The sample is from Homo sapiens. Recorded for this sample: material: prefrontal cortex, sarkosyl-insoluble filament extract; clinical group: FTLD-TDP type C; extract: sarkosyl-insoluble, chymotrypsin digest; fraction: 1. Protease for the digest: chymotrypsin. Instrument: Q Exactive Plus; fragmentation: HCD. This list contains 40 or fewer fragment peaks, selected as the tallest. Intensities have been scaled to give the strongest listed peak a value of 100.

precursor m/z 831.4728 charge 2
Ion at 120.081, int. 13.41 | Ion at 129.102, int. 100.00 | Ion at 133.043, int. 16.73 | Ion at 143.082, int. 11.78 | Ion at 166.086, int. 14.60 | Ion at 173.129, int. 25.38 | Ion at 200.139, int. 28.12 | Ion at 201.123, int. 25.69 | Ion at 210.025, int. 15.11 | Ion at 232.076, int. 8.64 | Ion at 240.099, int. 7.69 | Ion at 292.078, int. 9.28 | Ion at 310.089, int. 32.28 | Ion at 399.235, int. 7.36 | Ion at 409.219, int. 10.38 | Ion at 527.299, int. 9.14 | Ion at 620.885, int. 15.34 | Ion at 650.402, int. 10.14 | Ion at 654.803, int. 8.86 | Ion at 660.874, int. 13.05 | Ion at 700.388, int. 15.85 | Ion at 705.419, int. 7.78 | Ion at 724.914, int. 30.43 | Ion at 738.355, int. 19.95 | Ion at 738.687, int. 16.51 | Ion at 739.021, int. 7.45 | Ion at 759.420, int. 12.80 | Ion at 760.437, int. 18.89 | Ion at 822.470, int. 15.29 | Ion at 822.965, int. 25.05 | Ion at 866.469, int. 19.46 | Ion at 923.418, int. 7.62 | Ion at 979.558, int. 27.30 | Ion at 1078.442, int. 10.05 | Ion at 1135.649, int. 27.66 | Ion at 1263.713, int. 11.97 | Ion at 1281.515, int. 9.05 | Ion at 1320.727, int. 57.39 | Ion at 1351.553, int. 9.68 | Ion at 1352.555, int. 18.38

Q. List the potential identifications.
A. AAAKGQGVLSEKLRSF [very high, 99%]

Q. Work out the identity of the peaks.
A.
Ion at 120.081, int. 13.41 imm. F | Ion at 129.102, int. 100.00 ? | Ion at 133.043, int. 16.73 ? | Ion at 143.082, int. 11.78 b2 | Ion at 166.086, int. 14.60 y1 | Ion at 173.129, int. 25.38 int LS-28 | Ion at 200.139, int. 28.12 int AK | Ion at 201.123, int. 25.69 int LS | Ion at 210.025, int. 15.11 ? | Ion at 232.076, int. 8.64 ? | Ion at 240.099, int. 7.69 ? | Ion at 292.078, int. 9.28 ? | Ion at 310.089, int. 32.28 ? | Ion at 399.235, int. 7.36 b5 | Ion at 409.219, int. 10.38 y3 | Ion at 527.299, int. 9.14 b6 | Ion at 620.885, int. 15.34 ? | Ion at 650.402, int. 10.14 y5 | Ion at 654.803, int. 8.86 ? | Ion at 660.874, int. 13.05 y12(2+) | Ion at 700.388, int. 15.85 ? | Ion at 705.419, int. 7.78 b14(2+) | Ion at 724.914, int. 30.43 y13(2+) | Ion at 738.355, int. 19.95 ? | Ion at 738.687, int. 16.51 ? | Ion at 739.021, int. 7.45 ? | Ion at 759.420, int. 12.80 ? | Ion at 760.437, int. 18.89 y14(2+) | Ion at 822.470, int. 15.29 precursor-18(2+) | Ion at 822.965, int. 25.05 precursor-17(2+) | Ion at 866.469, int. 19.46 y7 | Ion at 923.418, int. 7.62 ? | Ion at 979.558, int. 27.30 y8 | Ion at 1078.442, int. 10.05 ? | Ion at 1135.649, int. 27.66 y10 | Ion at 1263.713, int. 11.97 y11 | Ion at 1281.515, int. 9.05 ? | Ion at 1320.727, int. 57.39 y12 | Ion at 1351.553, int. 9.68 ? | Ion at 1352.555, int. 18.38 ?

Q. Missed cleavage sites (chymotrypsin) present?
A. 2, on the C-terminal side of L9 and L13.

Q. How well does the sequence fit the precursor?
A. Calculated m/z 831.4703 implies an error of +3.0 ppm.

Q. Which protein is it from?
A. Isoform 2 of Receptor expression-enhancing protein 2 (REEP2, Q9BRK0-2), residues 136 to 151.